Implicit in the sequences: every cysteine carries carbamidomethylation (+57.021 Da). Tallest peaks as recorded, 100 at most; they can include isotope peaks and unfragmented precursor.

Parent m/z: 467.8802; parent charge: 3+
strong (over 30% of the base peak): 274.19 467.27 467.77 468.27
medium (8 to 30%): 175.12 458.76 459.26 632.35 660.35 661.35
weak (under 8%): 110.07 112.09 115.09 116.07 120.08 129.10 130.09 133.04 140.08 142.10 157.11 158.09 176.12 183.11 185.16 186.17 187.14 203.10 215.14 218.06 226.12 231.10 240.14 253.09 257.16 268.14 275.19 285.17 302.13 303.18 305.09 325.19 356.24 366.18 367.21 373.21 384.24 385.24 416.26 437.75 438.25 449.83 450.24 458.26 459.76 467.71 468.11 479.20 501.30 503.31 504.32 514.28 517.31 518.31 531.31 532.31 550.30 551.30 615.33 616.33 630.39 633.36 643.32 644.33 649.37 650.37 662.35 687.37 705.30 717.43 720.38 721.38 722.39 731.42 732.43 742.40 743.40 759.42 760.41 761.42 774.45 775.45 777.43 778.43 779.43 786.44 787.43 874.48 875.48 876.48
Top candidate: DHLLAM(+15.99)PECSGR
Estimated probability: 0.90
Theoretical neutral mass: 1400.6177 Da
Intensity explained: 7%
Cleavages seen: 6 of 11
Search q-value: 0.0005
Taxon: Mycobacterium tuberculosis
Order not fixed by the main ion series: D1-H2, L4-A5, P7-E8, C9-G11
Annotated peaks: 175.12 = y1, 479.20 = y4, 705.30 = y6, 253.09 = b2, 366.18 = b3, 550.30 = b5, 157.11 = y1-H2O, 158.09 = y1-NH3, 231.10 = y4-H2O^2+, 110.07 = immonium H, 112.09 = immonium R-NH3, 133.04 = immonium C(cam), 176.12 = y1 isotope, 551.30 = b5 isotope
Another precursor seems to contribute: RQVFEVR/2 at m/z 467.27, with 274.19 = y2, 285.17 = b2, 384.24 = b3, 531.31 = b4, 649.37 = y5, 660.35 = b5, 759.42 = b6, 777.43 = y6

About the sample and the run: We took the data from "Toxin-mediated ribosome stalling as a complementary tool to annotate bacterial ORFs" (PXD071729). Organism: Mycobacterium tuberculosis H37Rv. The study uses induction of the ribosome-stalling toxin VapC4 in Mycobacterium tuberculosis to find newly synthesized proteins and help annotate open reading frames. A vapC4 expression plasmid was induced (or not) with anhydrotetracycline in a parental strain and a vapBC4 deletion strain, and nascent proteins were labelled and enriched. Digestion protease: trypsin. Instrument used: Orbitrap Eclipse.